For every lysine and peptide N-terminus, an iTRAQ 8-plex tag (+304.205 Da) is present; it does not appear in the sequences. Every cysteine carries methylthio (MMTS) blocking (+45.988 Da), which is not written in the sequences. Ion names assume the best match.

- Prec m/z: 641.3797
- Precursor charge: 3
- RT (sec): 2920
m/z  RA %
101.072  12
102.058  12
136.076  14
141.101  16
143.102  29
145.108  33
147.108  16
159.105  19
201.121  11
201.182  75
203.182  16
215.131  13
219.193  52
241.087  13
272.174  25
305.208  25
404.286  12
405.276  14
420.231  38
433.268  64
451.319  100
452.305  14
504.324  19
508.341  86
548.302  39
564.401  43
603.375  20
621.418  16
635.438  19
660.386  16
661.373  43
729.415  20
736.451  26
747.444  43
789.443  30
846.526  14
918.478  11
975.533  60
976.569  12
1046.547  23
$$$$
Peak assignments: 101.072 [imm. Q], 451.319 [y1], 548.302 [b2], 564.401 [y2], 635.438 [y3], 661.373 [b3], 789.443 [b4], 918.478 [b5], 1046.547 [b6]
Putative peptide: DQLQEQLQALK
Confidence in the match: confident
Formula: C70[13C]14H144N22[15N]2O26 | Calculated monoisotopic mass: 1921.1094 Da | Cleavages seen: 8 of 10 | From protein: Nuclear mitotic apparatus protein 1 (NUMA1, Q14980) | Residues: 698-708 | Observed mass: 1921.117 Da

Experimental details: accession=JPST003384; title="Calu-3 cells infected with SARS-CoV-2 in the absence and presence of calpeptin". Source organism: Homo sapiens. The enzyme used for digestion was trypsin. Source instrument: TripleTOF 5600.